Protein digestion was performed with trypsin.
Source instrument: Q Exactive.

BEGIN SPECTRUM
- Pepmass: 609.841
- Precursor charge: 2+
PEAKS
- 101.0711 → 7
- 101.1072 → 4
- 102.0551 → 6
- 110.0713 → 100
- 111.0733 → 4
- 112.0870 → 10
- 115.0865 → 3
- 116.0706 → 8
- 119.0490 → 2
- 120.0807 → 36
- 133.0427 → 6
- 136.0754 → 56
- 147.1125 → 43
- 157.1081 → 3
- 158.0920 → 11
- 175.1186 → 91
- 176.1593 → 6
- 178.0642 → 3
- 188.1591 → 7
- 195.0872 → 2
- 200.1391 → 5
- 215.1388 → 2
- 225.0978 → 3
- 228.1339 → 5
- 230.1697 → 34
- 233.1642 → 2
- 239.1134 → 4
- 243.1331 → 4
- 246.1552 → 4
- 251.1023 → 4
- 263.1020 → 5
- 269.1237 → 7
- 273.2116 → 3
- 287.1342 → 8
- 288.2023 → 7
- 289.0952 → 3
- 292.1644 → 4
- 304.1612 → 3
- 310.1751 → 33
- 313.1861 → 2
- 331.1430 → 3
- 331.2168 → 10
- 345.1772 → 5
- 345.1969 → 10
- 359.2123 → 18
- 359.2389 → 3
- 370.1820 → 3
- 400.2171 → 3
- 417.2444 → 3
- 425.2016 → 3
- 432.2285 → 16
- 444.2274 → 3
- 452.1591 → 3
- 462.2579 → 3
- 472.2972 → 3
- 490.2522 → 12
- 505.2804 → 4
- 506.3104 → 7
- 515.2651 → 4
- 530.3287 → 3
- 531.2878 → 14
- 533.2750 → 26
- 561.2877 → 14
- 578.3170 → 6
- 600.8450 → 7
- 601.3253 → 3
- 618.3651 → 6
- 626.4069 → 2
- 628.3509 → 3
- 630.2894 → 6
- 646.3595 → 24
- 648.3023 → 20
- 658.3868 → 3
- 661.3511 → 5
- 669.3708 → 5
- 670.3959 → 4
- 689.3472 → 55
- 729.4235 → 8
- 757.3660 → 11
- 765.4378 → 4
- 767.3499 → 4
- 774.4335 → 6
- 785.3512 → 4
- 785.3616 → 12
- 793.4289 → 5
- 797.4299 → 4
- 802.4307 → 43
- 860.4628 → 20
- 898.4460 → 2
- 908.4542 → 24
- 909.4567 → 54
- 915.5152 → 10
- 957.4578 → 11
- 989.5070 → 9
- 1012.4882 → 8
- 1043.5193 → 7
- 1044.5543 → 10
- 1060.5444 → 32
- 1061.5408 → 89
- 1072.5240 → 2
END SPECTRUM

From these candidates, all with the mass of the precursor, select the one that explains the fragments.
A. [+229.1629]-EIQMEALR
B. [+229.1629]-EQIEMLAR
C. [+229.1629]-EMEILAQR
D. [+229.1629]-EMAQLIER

D, peptide [+229.1629]-EMAQLIER. Matched fragment ions of the b and y series: 7 for A, 6 for B, 6 for C and 14 for D.

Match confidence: confident
Fragment assignments:
- 175.1186: y1
- 689.3472: b4
- 802.4307: b5
- 230.1697: whole tag
- 860.4628: y7
- 359.2123: b1
- 561.2877: b3
- 490.2522: b2
- 158.0920: y1-NH3
- 112.0870: immonium R-NH3
- 1044.5543: b7
- 331.2168: a1
- 915.5152: b6
- 729.4235: y6
- 287.1342: y2-NH3
- 101.0711: immonium Q
- 102.0551: immonium E
- 774.4335: a5
- 661.3511: a4
- 530.3287: y4
- 462.2579: a2
- 331.1430: int(MAQ)
- 304.1612: y2
- 658.3868: y5
- 400.2171: y3-NH3
- 417.2444: y3
- 444.2274: int(MAQL)
- 601.3253: precursor-NH3 2+
- 157.1081: y1-H2O
- 313.1861: int(AQL)